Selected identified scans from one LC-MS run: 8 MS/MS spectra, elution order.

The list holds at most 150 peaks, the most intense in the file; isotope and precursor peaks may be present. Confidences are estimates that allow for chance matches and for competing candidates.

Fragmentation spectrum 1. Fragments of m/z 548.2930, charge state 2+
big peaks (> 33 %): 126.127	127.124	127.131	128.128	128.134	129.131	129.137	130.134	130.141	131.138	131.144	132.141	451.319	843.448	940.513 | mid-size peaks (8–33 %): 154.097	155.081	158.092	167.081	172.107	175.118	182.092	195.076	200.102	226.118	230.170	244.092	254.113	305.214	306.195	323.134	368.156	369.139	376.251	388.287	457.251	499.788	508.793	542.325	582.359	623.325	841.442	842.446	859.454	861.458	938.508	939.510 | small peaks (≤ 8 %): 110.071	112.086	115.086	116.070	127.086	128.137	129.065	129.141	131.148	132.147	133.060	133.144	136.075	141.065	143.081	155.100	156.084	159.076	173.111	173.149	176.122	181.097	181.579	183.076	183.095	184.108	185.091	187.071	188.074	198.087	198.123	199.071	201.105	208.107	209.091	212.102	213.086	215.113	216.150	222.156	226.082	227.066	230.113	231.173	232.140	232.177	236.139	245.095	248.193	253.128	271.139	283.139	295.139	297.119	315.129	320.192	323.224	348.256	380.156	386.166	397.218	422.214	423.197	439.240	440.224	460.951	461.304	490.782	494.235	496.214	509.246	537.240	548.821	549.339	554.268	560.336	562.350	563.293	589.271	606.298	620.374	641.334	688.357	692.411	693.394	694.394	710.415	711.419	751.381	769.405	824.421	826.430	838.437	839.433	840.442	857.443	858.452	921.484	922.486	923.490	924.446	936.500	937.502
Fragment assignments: 451.32 = y1 +K(tmtpro), 582.36 = y2 +M, 710.42 = y3 +Q, 200.10 = b2 +QA, 271.14 = b3 +A, 386.17 = b4 +D, 692.41 = y3-H2O, 693.39 = y3-NH3, 182.09 = b2-H2O, 183.08 = b2-NH3, 253.13 = b3-H2O, 254.11 = b3-NH3, 368.16 = b4-H2O, 369.14 = b4-NH3, 496.21 = b5-H2O, 172.11 = a2, 315.13 = internal ADQ, 305.21 = cleaved tag, 126.13 = reporter, 127.12 = reporter, 127.13 = reporter, 128.13 = reporter, 128.13 = reporter, 128.14 = reporter, 129.13 = reporter, 129.14 = reporter, 129.14 = reporter, 130.13 = reporter, 130.14 = reporter, 131.14 = reporter, 131.14 = reporter, 131.15 = reporter, 132.14 = reporter, 132.15 = reporter, 133.14 = reporter, 173.11 = a2 M+1, 183.10 = b2-H2O M+1, 201.11 = b2 M+1
Ranked matches:
- QAADQMK(tmtpro) - 98%

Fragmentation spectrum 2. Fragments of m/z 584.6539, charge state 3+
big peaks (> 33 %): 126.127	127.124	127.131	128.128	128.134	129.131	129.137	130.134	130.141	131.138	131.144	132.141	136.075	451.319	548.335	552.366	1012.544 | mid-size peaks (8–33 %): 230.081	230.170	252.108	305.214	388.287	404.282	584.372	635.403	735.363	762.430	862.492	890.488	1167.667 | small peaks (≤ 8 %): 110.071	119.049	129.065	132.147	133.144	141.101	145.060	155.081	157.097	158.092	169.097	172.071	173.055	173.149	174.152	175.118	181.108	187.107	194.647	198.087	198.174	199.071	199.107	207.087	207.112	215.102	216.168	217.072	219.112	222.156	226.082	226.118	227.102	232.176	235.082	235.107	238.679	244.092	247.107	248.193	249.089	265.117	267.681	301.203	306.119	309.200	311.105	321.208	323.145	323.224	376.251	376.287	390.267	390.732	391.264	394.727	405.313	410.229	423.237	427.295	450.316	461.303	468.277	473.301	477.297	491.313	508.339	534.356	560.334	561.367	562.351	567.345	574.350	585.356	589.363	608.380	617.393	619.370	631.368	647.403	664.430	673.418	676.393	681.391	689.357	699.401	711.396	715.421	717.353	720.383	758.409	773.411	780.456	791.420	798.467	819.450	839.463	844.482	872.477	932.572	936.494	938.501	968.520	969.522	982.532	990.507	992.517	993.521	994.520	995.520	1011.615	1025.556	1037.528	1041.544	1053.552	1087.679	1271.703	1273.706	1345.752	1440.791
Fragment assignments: 451.32 = y1 +K(tmtpro), 552.37 = y2 +T, 699.40 = y3 +M(ox), 548.34 = b2 +K(tmtpro)D, 647.40 = b3 +V, 762.43 = b4 +D, 819.45 = b5 +G, 410.23 = b5++, 890.49 = b6 +A, 1053.55 = b7 +Y, 534.36 = y2-H2O, 267.68 = y2-H2O++, 635.40 = y3-CH4SO, 681.39 = y3-H2O, 798.47 = y4-CH4SO, 1041.54 = y7-CH4SO, 872.48 = b6-H2O, 405.31 = a1, 862.49 = a6, 1025.56 = a7, 244.09 = internal DGA, 136.08 = imm(Y), 305.21 = cleaved tag, 126.13 = reporter, 127.12 = reporter, 127.13 = reporter, 128.13 = reporter, 128.13 = reporter, 129.13 = reporter, 129.14 = reporter, 130.13 = reporter, 130.14 = reporter, 131.14 = reporter, 131.14 = reporter, 132.14 = reporter, 132.15 = reporter, 133.14 = reporter
Ranked matches:
- K(tmtpro)DVDGAYM(ox)TK(tmtpro) - 95%

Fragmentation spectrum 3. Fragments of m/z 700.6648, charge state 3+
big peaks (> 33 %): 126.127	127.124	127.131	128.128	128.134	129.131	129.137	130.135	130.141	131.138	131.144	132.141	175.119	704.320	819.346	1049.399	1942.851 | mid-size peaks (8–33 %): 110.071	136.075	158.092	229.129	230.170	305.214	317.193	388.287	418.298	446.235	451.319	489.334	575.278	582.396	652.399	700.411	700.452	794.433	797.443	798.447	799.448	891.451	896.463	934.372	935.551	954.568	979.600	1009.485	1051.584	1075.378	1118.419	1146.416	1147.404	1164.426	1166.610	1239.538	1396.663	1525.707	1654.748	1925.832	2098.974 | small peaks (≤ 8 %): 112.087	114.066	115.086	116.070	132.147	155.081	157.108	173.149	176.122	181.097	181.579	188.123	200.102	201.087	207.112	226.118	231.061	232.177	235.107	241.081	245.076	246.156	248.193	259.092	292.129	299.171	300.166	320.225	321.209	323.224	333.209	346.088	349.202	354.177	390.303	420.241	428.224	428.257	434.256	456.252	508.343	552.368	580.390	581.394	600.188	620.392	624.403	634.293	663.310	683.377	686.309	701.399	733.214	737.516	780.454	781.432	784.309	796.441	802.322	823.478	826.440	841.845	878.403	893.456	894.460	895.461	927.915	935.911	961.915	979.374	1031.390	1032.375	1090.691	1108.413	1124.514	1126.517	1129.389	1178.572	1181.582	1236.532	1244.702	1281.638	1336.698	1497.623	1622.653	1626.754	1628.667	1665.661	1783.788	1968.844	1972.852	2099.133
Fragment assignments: 175.12 = y1 +R, 246.16 = y2 +A, 317.19 = y3 +A, 446.24 = y4 +E, 575.28 = y5 +E, 704.32 = y6 +E, 819.35 = y7 +D, 934.37 = y8 +D, 1049.40 = y9 +D, 1164.43 = y10 +N(deam), 841.85 = y14++, 418.30 = b1 +(tmtpro)-I, 489.33 = b2 +A, 652.40 = b3 +Y, 780.45 = b4 +Q, 1051.58 = b6 +RN(deam), 1166.61 = b7 +D, 1281.64 = b8 +D, 1396.66 = b9 +D, 1525.71 = b10 +E, 1654.75 = b11 +E, 1783.79 = b12 +E, 927.92 = b13++ +A, 157.11 = y1-H2O, 158.09 = y1-NH3, 229.13 = y2-NH3, 300.17 = y3-NH3, 428.22 = y4-H2O, 686.31 = y6-H2O, 802.32 = y7-NH3, 1031.39 = y9-H2O, 1032.38 = y9-NH3, 1146.42 = y10-H2O, 1147.40 = y10-NH3, 1665.66 = y14-NH3, 390.30 = a1, 624.40 = a3, 1626.75 = a11, 201.09 = internal EA, 207.11 = internal AY-CO, 231.06 = internal N(deam)D, 235.11 = internal AY, 241.08 = internal EE-H2O, 245.08 = internal DE, 259.09 = internal EE, 292.13 = internal YQ, 346.09 = internal N(deam)DD, 112.09 = imm(R-NH3), 136.08 = imm(Y), 305.21 = cleaved tag, 126.13 = reporter, 127.12 = reporter, 127.13 = reporter, 128.13 = reporter, 128.13 = reporter, 129.13 = reporter, 129.14 = reporter, 130.14 = reporter, 130.14 = reporter, 131.14 = reporter, 131.14 = reporter, 132.14 = reporter, 132.15 = reporter, 176.12 = y1 M+1
Ranked matches:
- (tmtpro)-IAYQRN(deam)DDDEEEAAR - 99%

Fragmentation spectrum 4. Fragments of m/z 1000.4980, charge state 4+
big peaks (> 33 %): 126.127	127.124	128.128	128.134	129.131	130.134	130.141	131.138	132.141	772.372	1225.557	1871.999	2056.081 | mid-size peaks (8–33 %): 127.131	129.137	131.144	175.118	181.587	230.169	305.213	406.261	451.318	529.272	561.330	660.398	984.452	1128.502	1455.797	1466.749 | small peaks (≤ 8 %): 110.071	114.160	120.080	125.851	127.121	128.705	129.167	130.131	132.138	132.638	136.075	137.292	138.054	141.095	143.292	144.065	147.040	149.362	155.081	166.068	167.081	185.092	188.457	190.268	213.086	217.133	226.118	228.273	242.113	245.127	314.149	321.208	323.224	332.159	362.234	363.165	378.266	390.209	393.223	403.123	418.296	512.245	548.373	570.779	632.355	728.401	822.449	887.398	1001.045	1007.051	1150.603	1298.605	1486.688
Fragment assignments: 175.12 = y1 +R, 529.27 = y4 +PQE, 772.37 = y6 +GW, 887.40 = y7 +N(deam), 984.45 = y8 +P, 1128.50 = y10 +GS, 1225.56 = y11 +P, 406.26 = b1 +(tmtpro)-T, 632.36 = b3 +PE, 822.45 = b12++, 1872.00 = b14 +LD, 2056.08 = b16 +PS, 1150.60 = b18++ +PF, 512.25 = y4-NH3, 378.27 = a1, 155.08 = internal PG, 167.08 = internal PS-H2O, 185.09 = internal PS, 213.09 = internal DP, 217.13 = internal PF-CO, 226.12 = internal PQ, 242.11 = internal PGS, 245.13 = internal PF, 314.15 = internal SPF-H2O, 332.16 = internal SPF, 363.17 = internal FSQ, 120.08 = imm(F), 305.21 = cleaved tag, 126.13 = reporter, 127.12 = reporter, 127.12 = reporter, 127.13 = reporter, 128.13 = reporter, 128.13 = reporter, 129.13 = reporter, 129.14 = reporter, 130.13 = reporter, 130.13 = reporter, 130.14 = reporter, 131.14 = reporter, 131.14 = reporter, 132.14 = reporter, 132.14 = reporter
Ranked matches:
- (tmtpro)-TPELLTSSRPEQLDPSPFSQTSAPGSPN(deam)GWPQER - 90%

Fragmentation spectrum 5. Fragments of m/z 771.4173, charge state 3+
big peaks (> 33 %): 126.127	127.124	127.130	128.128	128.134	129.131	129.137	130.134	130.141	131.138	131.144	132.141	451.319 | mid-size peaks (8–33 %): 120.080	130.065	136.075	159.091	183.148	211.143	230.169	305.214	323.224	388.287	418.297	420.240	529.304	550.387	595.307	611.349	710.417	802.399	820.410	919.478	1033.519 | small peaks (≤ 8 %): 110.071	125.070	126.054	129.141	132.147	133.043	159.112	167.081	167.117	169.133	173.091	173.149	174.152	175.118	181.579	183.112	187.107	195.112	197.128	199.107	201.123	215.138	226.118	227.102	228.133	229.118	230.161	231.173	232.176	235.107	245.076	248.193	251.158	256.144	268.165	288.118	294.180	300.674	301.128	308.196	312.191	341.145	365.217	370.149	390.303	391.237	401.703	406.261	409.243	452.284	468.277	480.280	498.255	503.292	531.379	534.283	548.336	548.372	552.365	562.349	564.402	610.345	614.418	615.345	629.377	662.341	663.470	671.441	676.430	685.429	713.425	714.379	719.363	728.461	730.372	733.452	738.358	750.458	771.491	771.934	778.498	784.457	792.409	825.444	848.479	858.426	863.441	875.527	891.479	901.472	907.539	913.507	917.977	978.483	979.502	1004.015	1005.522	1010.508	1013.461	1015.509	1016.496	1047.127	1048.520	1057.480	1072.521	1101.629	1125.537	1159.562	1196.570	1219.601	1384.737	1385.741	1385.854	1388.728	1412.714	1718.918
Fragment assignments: 451.32 = y1 +K(tmtpro), 550.39 = y2 +V, 663.47 = y3 +I, 778.50 = y4 +D, 907.54 = y5 +E, 420.24 = b1 +(tmtpro)-N(deam), 534.28 = b2 +N, 662.34 = b3 +Q, 719.36 = b4 +G, 820.41 = b5 +T, 919.48 = b6 +V, 1033.52 = b7 +N, 1219.60 = b8 +W, 802.40 = b5-H2O, 901.47 = b6-H2O, 1015.51 = b7-H2O, 1016.50 = b7-NH3, 891.48 = a6, 1005.52 = a7, 159.09 = imm(W), 305.21 = cleaved tag, 126.13 = reporter, 127.12 = reporter, 127.13 = reporter, 128.13 = reporter, 128.13 = reporter, 129.13 = reporter, 129.14 = reporter, 129.14 = reporter, 130.13 = reporter, 130.14 = reporter, 131.14 = reporter, 131.14 = reporter, 132.14 = reporter, 132.15 = reporter
Ranked matches:
- (tmtpro)-N(deam)NQGTVNWSVEDIVK(tmtpro) - 98%

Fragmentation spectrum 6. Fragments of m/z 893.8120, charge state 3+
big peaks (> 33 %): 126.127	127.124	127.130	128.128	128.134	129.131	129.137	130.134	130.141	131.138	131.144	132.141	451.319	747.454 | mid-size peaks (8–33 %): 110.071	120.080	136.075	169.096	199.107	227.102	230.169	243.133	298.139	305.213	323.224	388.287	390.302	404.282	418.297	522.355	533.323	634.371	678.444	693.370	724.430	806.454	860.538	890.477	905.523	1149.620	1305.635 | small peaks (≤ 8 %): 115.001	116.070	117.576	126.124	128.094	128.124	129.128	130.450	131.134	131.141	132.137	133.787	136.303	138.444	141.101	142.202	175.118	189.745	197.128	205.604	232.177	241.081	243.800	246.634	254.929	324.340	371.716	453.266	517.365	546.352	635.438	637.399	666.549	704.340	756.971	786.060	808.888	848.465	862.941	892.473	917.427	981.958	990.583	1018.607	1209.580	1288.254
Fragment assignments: 451.32 = y1 +K(tmtpro), 637.40 = y2 +W, 724.43 = y3 +S, 1149.62 = y7, 418.30 = b1 +(tmtpro)-L, 634.37 = b3 +SE, 747.45 = b4 +L, 860.54 = b5 +L, 453.27 = y5-H2O++, 390.30 = a1, 298.14 = internal PEA, 305.21 = cleaved tag, 126.12 = reporter, 126.13 = reporter, 127.12 = reporter, 127.13 = reporter, 128.12 = reporter, 128.13 = reporter, 128.13 = reporter, 129.13 = reporter, 129.13 = reporter, 129.14 = reporter, 130.13 = reporter, 130.14 = reporter, 131.13 = reporter, 131.14 = reporter, 131.14 = reporter, 131.14 = reporter, 132.14 = reporter, 132.14 = reporter
Ranked matches:
- (tmtpro)-LSELLEENPEAPEAQSWK(tmtpro) with an M+1 precursor - 90%

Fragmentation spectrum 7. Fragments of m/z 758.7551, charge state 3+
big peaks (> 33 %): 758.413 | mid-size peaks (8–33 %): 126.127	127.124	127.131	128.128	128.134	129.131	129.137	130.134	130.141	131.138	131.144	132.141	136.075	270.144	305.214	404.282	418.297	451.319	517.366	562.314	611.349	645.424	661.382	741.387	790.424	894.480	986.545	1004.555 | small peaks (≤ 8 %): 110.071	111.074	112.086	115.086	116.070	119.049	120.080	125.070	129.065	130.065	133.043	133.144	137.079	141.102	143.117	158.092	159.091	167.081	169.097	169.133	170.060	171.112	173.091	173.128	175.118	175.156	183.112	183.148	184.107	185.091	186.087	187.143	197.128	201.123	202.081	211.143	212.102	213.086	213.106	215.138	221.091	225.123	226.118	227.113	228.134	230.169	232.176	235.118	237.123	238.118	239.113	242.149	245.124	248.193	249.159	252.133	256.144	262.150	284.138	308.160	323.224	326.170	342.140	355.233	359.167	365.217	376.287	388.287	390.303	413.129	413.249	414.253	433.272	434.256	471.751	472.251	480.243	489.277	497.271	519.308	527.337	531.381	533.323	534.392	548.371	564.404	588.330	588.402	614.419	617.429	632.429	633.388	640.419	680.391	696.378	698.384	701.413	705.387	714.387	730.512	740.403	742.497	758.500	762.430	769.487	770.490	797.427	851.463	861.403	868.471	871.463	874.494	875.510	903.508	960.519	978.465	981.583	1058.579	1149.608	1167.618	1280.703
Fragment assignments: 451.32 = y1 +K(tmtpro), 611.35 = y2 +C(cam), 797.43 = y3 +W, 894.48 = y4 +P, 433.27 = b1 +(tmtpro)-Q, 562.31 = b2 +E, 661.38 = b3 +V, 790.42 = b4 +E, 903.51 = b5 +I, 1004.56 = b6 +T, 1167.62 = b7 +Y, 1280.70 = b8 +L, 986.55 = b6-H2O, 1149.61 = b7-H2O, 633.39 = a3, 762.43 = a4, 875.51 = a5, 133.04 = imm(C(cam)), 136.08 = imm(Y), 159.09 = imm(W), 305.21 = cleaved tag, 126.13 = reporter, 127.12 = reporter, 127.13 = reporter, 128.13 = reporter, 128.13 = reporter, 129.13 = reporter, 129.14 = reporter, 130.13 = reporter, 130.14 = reporter, 131.14 = reporter, 131.14 = reporter, 132.14 = reporter, 133.14 = reporter, 137.08 = imm(Y) M+1
Ranked matches:
- (tmtpro)-QEVEITYLVPWC(cam)K(tmtpro) with an M+1 precursor - 99%

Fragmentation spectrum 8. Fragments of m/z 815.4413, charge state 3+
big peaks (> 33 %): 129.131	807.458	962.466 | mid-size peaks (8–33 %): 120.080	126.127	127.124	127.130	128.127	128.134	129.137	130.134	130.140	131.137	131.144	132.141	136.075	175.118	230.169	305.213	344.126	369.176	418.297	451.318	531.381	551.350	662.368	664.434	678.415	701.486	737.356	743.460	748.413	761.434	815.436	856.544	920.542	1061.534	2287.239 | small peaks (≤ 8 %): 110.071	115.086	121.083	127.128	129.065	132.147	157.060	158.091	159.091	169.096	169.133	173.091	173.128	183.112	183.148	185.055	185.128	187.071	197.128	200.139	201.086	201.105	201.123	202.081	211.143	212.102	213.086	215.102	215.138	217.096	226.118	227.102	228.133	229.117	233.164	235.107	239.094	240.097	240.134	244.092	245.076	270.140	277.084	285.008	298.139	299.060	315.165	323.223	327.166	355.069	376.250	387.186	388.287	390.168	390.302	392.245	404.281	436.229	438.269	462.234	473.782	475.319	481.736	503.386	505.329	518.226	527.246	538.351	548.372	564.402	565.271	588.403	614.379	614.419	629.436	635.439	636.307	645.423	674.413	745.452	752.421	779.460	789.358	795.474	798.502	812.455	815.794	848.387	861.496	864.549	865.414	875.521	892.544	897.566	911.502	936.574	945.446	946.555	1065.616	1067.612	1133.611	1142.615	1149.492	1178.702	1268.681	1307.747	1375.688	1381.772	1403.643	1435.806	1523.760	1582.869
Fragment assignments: 175.12 = y1 +R, 436.23 = y3 +NF, 565.27 = y4 +E, 636.31 = y5 +A, 737.36 = y6 +T, 865.41 = y7 +Q, 962.47 = y8 +P, 481.74 = y8++, 1061.53 = y9 +V, 1375.69 = y12 +SNI, 418.30 = b1 +(tmtpro)-I, 531.38 = b2 +I, 678.42 = b3 +M(ox), 807.46 = b4 +E, 920.54 = b5 +L, 1067.61 = b6 +F, 1268.68 = b8 +SN, 1381.77 = b9 +I, 158.09 = y1-NH3, 848.39 = y7-NH3, 945.45 = y8-NH3, 614.42 = b3-CH4SO, 743.46 = b4-CH4SO, 856.54 = b5-CH4SO, 390.30 = a1, 503.39 = a2, 779.46 = a4, 892.54 = a5, 169.13 = internal VP-CO, 173.09 = internal TA, 197.13 = internal VP, 200.14 = internal NI-CO, 201.09 = internal AE, 202.08 = internal SN, 217.10 = internal FS-H2O, 226.12 = internal PQ, 228.13 = internal NI, 235.11 = internal FS, 244.09 = internal EN, 277.08 = internal M(ox)E, 315.17 = internal SNI, 327.17 = internal PQT, 390.17 = internal IM(ox)E, 438.27 = internal IVPQ, 462.23 = internal LFSN, 527.25 = internal PQTAE, 120.08 = imm(F), 305.21 = cleaved tag, 126.13 = reporter, 127.12 = reporter, 127.13 = reporter, 127.13 = reporter, 128.13 = reporter, 128.13 = reporter, 129.13 = reporter, 129.14 = reporter, 130.13 = reporter, 130.14 = reporter, 131.14 = reporter, 131.14 = reporter, 132.14 = reporter, 132.15 = reporter, 121.08 = imm(F) M+1
Ranked matches:
- (tmtpro)-IIM(ox)ELFSNIVPQTAENFR with an M+2 precursor - 99%

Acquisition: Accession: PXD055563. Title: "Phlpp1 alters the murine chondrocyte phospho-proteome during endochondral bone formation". The sample under study is from Mus musculus. The sample: material: chondrocytes; extract: total protein (unenriched); fraction: 11. The proteins underwent trypsin digestion. Measurements were performed with Orbitrap Fusion Lumos as the instrument.